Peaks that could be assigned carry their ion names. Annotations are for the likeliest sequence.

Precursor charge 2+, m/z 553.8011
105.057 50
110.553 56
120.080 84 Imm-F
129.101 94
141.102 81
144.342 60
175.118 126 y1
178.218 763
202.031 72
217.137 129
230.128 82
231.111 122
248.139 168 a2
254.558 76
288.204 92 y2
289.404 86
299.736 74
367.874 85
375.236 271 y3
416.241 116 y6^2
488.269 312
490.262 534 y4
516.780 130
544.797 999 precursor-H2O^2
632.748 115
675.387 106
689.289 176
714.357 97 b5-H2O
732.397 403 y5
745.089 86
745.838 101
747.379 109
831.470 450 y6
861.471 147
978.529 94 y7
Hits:
1. QFVK[GG]DSIR - 99%
Mods: a diglycine remnant of ubiquitin on K4 | Calculated monoisotopic mass: 1105.5880 Da | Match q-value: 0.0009 | Taxon: Homo sapiens | Observed mass: 1105.588 Da | Residues the ladder does not order: none

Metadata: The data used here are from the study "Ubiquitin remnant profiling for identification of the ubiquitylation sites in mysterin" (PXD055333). This one is from Homo sapiens. Sample conditions: strain: HEK293T; material: cells; genotype: mysterin ATPase mutant (K2426A/K2775A) overexpression; extract: K-ε-GG ubiquitin remnant peptide enrichment. The proteins underwent trypsin digestion. Precursors were fragmented using HCD; instrument: Orbitrap Fusion Lumos.